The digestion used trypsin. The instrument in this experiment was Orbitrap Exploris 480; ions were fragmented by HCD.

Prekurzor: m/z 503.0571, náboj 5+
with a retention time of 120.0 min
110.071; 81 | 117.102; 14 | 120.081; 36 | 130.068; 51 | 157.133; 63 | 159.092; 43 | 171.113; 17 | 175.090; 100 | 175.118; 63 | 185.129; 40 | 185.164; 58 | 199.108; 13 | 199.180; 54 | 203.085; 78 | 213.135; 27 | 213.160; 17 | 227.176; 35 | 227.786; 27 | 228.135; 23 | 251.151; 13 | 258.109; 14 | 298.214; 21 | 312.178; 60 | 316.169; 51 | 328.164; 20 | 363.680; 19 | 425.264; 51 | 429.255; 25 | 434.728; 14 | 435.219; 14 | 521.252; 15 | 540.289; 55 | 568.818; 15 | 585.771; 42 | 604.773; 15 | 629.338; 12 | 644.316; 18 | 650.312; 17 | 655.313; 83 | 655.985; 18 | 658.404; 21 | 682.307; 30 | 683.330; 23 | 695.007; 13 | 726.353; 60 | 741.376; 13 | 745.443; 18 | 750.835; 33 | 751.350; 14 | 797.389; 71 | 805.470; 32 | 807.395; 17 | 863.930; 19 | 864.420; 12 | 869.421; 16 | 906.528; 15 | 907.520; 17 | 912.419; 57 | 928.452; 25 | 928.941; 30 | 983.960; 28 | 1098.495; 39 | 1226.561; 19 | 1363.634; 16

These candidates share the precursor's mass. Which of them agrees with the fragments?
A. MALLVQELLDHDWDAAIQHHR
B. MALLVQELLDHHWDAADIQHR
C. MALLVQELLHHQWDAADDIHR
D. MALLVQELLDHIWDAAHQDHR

Answer: C
Matches among the b and y ions: 10 for A, 10 for B, 23 for C and 10 for D.

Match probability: 99%
Peak assignments: a2 (175.09), y5 (655.31), imm H (110.07), b2 (203.09), y7 (797.39), internal AL-CO (157.13), y1 (175.12), y6 (726.35), y2 (312.18), internal LV-CO (185.16), y8 (912.42), y4 (540.29), internal LL-CO (199.18), b3 (316.17), y3 (425.26), imm W (159.09), internal AL (185.13), y9 (1098.50), internal LL (227.18), y12^2+ (750.84), y11^2+ (682.31), y16-NH3^2+ (983.96), y3^2+ (213.14), y15^2+ (928.45), b4 (429.26), internal VQ (228.14), internal ALL (298.21), y5^2+ (328.16), y14^2+ (863.93), y6^2+ (363.68), y10 (1226.56), internal LV (213.16), y13^2+ (807.40), y11 (1363.63), y10-H2O^2+ (604.77), internal QE (258.11), y17^3+ (695.01), internal LH (251.15)